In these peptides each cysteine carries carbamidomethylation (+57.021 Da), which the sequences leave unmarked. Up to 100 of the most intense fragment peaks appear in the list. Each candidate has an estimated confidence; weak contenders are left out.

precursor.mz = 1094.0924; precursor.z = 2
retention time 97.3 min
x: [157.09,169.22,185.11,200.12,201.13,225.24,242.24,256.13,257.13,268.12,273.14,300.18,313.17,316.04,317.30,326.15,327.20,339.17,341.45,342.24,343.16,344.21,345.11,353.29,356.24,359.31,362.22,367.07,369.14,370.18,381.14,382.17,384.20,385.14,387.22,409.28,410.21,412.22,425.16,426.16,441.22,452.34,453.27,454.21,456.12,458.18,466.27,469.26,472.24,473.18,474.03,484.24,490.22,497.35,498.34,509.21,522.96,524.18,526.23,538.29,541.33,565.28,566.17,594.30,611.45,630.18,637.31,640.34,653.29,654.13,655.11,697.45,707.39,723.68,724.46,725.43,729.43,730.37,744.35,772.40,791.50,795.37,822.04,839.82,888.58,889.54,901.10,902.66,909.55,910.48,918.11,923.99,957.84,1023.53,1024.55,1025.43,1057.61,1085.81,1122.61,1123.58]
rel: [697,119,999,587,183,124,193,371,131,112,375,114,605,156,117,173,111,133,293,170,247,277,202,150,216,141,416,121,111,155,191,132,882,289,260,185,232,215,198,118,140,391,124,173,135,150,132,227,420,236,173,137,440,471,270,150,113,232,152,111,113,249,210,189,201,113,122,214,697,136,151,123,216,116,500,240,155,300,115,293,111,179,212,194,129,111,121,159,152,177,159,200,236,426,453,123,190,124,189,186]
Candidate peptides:
- AIAQLGGLDLLVNNAAYQQSK: confident, 99%
Mods: none
Molecular formula: C96H159N27O31
Precursor mass error: +0.3 ppm
Matched intensity: 37%
Backbone bonds with an ion: 12 of 20
Protein match: SDR family oxidoreductase (N4G62_01790, A0ABU5LLE8)
Protein positions: 122-142
Neutral mass: 2186.170 Da
Order not fixed by the main ion series: A1-I2, L8-L11, Q19-K21
Peak annotations:
mz,ion
185.11,b2
384.20,b4
157.09,a2
653.29,y5
724.46,b8 or y6
497.35,b5
490.22,y4
1023.53,y9
472.24,y4-H2O
362.22,y3
256.13,b3
385.14,b4 iso1
344.21,y3-H2O
707.39,b8-NH3
356.24,a4
611.45,b7
1122.61,y10
594.30,b7-NH3
795.37,y7
902.66,y17++
909.55,y8
654.13,y5 iso1

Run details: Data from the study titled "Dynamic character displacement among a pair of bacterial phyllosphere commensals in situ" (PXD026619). Organisms in this study: Rhizobium sp. Leaf68 and Sphingomonas sp. Leaf257. Cleavage enzyme: trypsin. Mass spectrometer Orbitrap Fusion, fragmentation HCD. Low-resolution MS/MS; allow 0.5 m/z on fragment masses.